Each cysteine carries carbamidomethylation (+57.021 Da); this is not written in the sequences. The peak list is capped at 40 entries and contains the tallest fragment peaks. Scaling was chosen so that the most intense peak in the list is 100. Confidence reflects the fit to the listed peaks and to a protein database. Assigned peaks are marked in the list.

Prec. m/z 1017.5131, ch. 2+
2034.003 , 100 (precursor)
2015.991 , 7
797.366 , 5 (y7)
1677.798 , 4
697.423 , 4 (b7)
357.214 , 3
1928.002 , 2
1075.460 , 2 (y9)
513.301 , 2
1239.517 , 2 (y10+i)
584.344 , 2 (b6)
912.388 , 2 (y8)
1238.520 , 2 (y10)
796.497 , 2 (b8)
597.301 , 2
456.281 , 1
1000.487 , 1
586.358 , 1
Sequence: EKLVGGIVYYDGQHNDAR
Probability correct: 80%
Runners-up: EKVLGGIVYYDGQHNDAR (10%)
These differ by one swap of neighbours.

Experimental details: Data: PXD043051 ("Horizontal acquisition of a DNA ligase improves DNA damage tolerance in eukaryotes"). Biological source: Adineta vaga. Sample conditions: material: whole animal soluble protein extract. Cleaved with trypsin. The peptides were measured on timsTOF Pro.